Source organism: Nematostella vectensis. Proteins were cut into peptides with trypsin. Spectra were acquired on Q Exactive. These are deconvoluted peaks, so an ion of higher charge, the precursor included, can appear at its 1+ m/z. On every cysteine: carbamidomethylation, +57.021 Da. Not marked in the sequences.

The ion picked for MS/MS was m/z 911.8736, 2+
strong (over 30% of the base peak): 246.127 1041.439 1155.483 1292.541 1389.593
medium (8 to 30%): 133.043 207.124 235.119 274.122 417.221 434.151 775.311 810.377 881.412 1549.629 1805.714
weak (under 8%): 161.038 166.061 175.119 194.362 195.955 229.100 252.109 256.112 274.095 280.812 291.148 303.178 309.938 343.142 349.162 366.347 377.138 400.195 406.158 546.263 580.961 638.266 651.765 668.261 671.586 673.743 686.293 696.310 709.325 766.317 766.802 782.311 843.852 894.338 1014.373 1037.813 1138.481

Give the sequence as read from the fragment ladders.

The neutral mass calculated from the precursor m/z 911.8736 and charge 2+ is 1821.733 Da.

The y series is read from the C-terminus and starts from water plus a proton (19.018):
y1 175.119: +156.101 = R
y2 303.178: +128.059 = Q
y3 417.221: +114.043 = N
y4 546.263: +129.042 = E
y5 709.325: +163.062 = Y
y6 810.377: +101.052 = T
y7 881.412: +71.035 = A
y8 1041.439: +160.027 = C(+57.02)
y9 1155.483: +114.044 = N
y10 1292.541: +137.058 = H
y11 1389.593: +97.052 = P
y12 1549.629: +160.036 = C(+57.02)
From the final y ion to the full peptide (MH+): 273.11 = perhaps C(+57.02) + L/I, or S + W (order unknown)

b series, read from the N-terminus, starting from a proton (1.007):
b2 274.122: +273.115 = perhaps C(+57.02) + L/I, or S + W (order unknown)
b3 434.151: +160.029 = C(+57.02)
b5 668.261: +234.110 = perhaps A + Y, or F + S, or H + P (order unknown)
b6 782.311: +114.050 = N

These singly charged ions give only part of the sequence: <273.115>CPHNCATYENQR.

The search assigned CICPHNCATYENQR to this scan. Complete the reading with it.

273.115 = C(cam)I (calculated 273.115)
Peptide mass: 1821.735 Da (calculated).

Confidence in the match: 99%
Assignments:
| m/z | ion |
|---|---|
| 1389.593 | y11 |
| 1292.541 | y10 |
| 1155.483 | y9 |
| 246.127 | a2 |
| 1041.439 | y8 |
| 274.122 | b2 |
| 1549.629 | y12 |
| 434.151 | b3 |
| 235.119 | internal-PH |
| 881.412 | y7 |
| 133.043 | a1 |
| 810.377 | y6 |
| 417.221 | y3 |
| 207.124 | internal-PH-CO |
| 775.311 | y12²⁺ |
| 709.325 | y5 |
| 782.311 | b6 |
| 546.263 | y4 |
| 638.266 | y10-NH3²⁺ |
| 175.119 | y1 |
| 252.109 | internal-HN |
| 668.261 | b5 |
| 303.178 | y2 |
| 406.158 | a3 |
| 766.802 | y12-NH3²⁺ |
| 766.317 | y12-H2O²⁺ |
| 686.293 | y11-H2O²⁺ |
| 400.195 | y3-NH3 |
| 256.112 | b2-H2O |
| 349.162 | internal-PHN |